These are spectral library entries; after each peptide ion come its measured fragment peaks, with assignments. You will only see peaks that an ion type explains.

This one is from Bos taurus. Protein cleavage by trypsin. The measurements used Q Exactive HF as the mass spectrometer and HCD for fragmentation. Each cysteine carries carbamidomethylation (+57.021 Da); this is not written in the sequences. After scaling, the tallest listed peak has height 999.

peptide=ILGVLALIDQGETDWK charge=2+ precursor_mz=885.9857
[129.10,153] = y1-H2O
[147.11,138] = y1
[159.09,137] = imm W
[185.13,122] = internal LA
[199.18,737] = a2
[201.12,274] = internal ID-CO
[227.18,654] = b2
[229.12,198] = internal ID
[270.18,550] = internal LGV
[284.20,999] = b3
[298.21,147] = internal LAL
[333.19,371] = y2
[341.22,379] = internal GVLA
[383.26,405] = b4
[448.22,106] = y3
[549.27,265] = y4
[567.39,384] = b6
[678.31,110] = y5
[680.47,107] = b7
[735.33,361] = y6
[846.36,258] = y7-NH3
[863.39,317] = y7
[978.41,816] = y8
[1091.50,786] = y9
[1204.58,671] = y10
[1275.62,866] = y11
[1388.70,702] = y12
[1544.79,313] = y14
Match confidence: near certain

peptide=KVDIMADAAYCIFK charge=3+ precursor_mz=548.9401
[120.08,918] = imm F
[129.10,307] = y1-H2O
[136.08,599] = imm Y
[147.11,486] = y1
[187.07,229] = internal AD
[294.18,351] = y2
[324.10,298] = internal YC
[325.19,999] = b3-H2O
[438.27,907] = b4-H2O
[456.29,409] = b4
[567.29,502] = y4
[587.32,350] = b5
[730.36,784] = y5
[773.38,719] = b7
[801.41,358] = y6
Match confidence: near certain

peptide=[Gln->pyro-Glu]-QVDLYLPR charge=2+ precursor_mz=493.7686
[136.08,316] = imm Y
[175.12,401] = y1
[183.11,295] = a2
[183.15,154] = internal LP-CO
[211.11,135] = b2
[211.14,86] = internal LP
[255.14,234] = y2-NH3
[272.17,714] = y2
[326.13,196] = b3
[385.25,538] = y3
[411.23,145] = a4
[439.22,106] = b4
[548.32,999] = y4
[661.40,143] = y5
[776.43,167] = y6
Match confidence: near certain